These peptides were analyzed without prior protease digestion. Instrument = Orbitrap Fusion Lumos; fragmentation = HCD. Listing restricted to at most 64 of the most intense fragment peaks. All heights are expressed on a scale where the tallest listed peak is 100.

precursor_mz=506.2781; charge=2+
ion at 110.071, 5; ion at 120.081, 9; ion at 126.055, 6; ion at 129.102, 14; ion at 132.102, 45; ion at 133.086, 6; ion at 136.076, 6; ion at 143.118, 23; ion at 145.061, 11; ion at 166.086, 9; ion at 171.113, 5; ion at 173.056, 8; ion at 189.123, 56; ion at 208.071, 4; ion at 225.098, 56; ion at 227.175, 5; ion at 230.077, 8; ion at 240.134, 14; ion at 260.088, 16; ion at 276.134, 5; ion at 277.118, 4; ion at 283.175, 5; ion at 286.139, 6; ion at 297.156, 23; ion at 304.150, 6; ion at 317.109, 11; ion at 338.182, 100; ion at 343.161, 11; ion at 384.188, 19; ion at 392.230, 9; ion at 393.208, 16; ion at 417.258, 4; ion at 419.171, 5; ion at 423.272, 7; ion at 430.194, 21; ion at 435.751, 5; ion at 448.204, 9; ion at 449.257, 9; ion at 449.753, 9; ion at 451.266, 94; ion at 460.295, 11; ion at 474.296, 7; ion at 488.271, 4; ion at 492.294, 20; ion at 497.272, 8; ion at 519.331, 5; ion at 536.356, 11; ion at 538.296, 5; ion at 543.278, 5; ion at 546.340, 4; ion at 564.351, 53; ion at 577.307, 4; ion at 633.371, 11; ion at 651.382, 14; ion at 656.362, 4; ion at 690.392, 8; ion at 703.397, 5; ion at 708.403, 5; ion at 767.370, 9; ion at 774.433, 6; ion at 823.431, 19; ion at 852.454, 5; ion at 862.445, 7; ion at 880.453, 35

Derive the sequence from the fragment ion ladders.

The precursor m/z of 506.2781 at charge 2+ translates to a neutral mass of 1010.542 Da.

With water plus a proton (19.018) as the starting point, the y ladder from the C-terminus reads:
y1 132.102: +113.084 = L/I
y2 189.123: +57.021 = G
y3 304.150: +115.027 = D
y5 448.204: +144.054 = a gap (could be G + S, in either order)
From: last y ion; to: whole peptide (MH+); difference: 563.34 = a gap of unknown composition

b ions in order from the N-terminus, measured from a proton (1.007):
b2 225.098: +224.091 = a gap (could be H + S, in either order)
b3 338.182: +113.084 = L/I
b4 451.266: +113.084 = L/I
b5 564.351: +113.085 = L/I
b6 651.382: +87.031 = S
b7 708.403: +57.021 = G
b8 823.431: +115.028 = D
b9 880.453: +57.022 = G
The last b ion falls 113.09 short of MH+ minus water, which corresponds to L/I

Result: <224.091>LLLSGDGL, incomplete where a mass is shown. Mass does not tell L from I, so L stands for either.

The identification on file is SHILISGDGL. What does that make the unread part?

224.091: SH, 224.091 by calculation
The whole peptide comes to 1010.540 Da, against 1010.542 measured.

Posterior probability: 99%
Ion assignments:
- b3+, 338.182
- b4+, 451.266
- b2+, 225.098
- y2+, 189.123
- b5+, 564.351
- y1+, 132.102
- b9+, 880.453
- y5-H2O+, 430.194
- b8+, 823.431
- internal SGD, 260.088
- b6+, 651.382
- a5+, 536.356
- b6-H2O+, 633.371
- internal SGDG, 317.109
- y4-H2O+, 343.161
- internal SG, 145.061
- y5+, 448.204
- parent-H2O++, 497.272
- internal GD, 173.056
- internal GDG, 230.077
- b7-H2O+, 690.392
- a4+, 423.272
- b9-H2O+, 862.445
- y3+, 304.150
- y3-H2O+, 286.139
- y6-H2O+, 543.278
- b7+, 708.403
- internal IL, 227.175
- H immonium, 110.071
- a9+, 852.454
- y2-H2O+, 171.113
- b5-H2O+, 546.340
- y7-H2O+, 656.362